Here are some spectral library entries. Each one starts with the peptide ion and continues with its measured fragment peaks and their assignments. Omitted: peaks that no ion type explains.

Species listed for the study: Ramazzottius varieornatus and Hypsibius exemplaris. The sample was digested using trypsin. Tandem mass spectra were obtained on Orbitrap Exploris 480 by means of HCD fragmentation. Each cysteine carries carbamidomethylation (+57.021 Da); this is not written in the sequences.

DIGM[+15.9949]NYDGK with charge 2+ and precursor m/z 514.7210
129.1022 3 <y1-H2O>
130.0865 1 <y1-NH3>
147.1128 2 <y1>
186.1232 1 <y2-H2O>
201.1236 100 <a2>
204.1342 12 <y2>
205.0645 3 <int GM[+15.9949]>
229.1185 8 <b2>
286.1393 3 <b3>
319.1073 3 <int GM[+15.9949]N>
319.1615 6 <y3>
393.1416 1 <int NYD>
464.2162 1 <y4-H2O>
579.2360 1 <y5-NH3>
596.2684 9 <y5>
679.3049 1 <y6-CH4SO>
736.3267 27 <y7-CH4SO>
743.3017 3 <y6>
782.3152 2 <y7-H2O>
800.3248 36 <y7>
Match confidence: 0.99